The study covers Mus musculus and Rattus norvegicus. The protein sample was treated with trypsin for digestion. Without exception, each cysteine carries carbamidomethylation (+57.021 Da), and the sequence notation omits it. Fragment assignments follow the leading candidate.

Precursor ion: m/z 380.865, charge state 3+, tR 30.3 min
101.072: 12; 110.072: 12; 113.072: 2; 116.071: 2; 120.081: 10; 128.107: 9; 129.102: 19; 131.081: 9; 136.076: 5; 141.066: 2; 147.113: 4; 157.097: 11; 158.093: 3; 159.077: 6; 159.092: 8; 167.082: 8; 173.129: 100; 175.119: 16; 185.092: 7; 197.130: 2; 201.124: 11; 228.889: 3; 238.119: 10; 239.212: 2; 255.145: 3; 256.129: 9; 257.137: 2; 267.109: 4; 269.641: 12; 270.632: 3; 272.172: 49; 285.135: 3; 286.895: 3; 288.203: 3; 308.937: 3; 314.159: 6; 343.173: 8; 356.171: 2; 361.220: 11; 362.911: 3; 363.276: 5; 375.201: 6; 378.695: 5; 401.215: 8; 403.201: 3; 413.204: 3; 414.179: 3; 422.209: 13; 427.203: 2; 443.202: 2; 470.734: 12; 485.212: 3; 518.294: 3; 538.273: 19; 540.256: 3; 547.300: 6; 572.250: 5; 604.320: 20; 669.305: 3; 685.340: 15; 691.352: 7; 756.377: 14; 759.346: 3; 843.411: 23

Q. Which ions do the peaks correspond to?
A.
175.119 → y1 +R
272.172 → y2 +P
401.215 → y3 +E
538.273 → y4 +H
269.641 → y4++
685.340 → y5 +F
343.173 → y5++
756.377 → y6 +A
378.695 → y6++
843.411 → y7 +S
422.209 → y7++
470.734 → y8++ +P
314.159 → y8+++
201.124 → b2 +TV
158.093 → y1-NH3
255.145 → y2-NH3
413.204 → y7-H2O++
173.129 → a2
131.081 → SA-CO internal
141.066 → SA-H2O internal
157.097 → PS-CO internal
159.077 → SA internal
167.082 → PS-H2O internal
185.092 → PS internal
197.130 → VP internal
238.119 → PSA-H2O internal
256.129 → PSA internal
267.109 → HE internal
285.135 → FH internal
356.171 → AFH internal
414.179 → FHE internal
443.202 → SAFH internal
485.212 → AFHE internal
540.256 → PSAFH internal
110.072 → immonium H
120.081 → immonium F

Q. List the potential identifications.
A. TVPSAFHEPR
Reliability: 99%